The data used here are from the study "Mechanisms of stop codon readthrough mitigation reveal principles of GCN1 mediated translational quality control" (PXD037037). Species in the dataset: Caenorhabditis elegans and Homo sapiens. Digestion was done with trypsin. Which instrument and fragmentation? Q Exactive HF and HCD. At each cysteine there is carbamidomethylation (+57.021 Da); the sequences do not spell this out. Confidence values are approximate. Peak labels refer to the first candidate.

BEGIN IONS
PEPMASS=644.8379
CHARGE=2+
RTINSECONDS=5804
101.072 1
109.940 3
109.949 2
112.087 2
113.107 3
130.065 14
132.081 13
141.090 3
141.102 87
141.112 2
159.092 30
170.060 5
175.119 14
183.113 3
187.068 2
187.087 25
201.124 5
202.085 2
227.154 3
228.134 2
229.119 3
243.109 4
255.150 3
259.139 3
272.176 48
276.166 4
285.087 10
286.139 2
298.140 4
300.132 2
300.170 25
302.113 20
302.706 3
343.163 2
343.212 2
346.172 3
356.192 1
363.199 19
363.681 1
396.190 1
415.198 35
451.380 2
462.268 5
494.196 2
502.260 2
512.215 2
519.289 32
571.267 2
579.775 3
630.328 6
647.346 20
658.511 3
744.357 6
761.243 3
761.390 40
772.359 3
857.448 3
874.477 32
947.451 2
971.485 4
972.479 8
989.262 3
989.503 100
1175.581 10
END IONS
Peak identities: 989.503 y(9); 272.176 a(2); 761.390 y(7); 415.198 b(3); 874.477 y(8); 519.289 y(5); 159.092 immonium W; 300.170 b(2); 302.113 int(WD); 647.346 y(6); 363.199 y(3); 175.119 y(1); 1175.581 y(10); 972.479 y(9)-NH3; 744.357 y(7)-NH3; 201.124 int(DL-CO); 462.268 y(4); 243.109 int(NQ); 276.166 y(2); 971.485 y(9)-H2O; 857.448 y(8)-NH3; 229.119 int(DL); 346.172 y(3)-NH3; 259.139 y(2)-NH3; 579.775 y(10)-NH3++; 300.132 int(NQG); 343.163 int(DLN); 228.134 int(LN); 112.087 immonium R-NH3; 502.260 y(5)-NH3; 101.072 immonium Q; 356.192 int(LNQ)
Proposed sequence: LWDLNQGVSTR, 0.99
Mods: none | Formula: C56H89N17O18 | Theoretical neutral mass: 1287.6571 Da | Mass error: +3.2 ppm | From protein: Small ribosomal subunit protein RACK1 (rack-1, Q21215) | Position in protein: 95-105 | Taxon: Caenorhabditis elegans | Order not shown by the fragments: none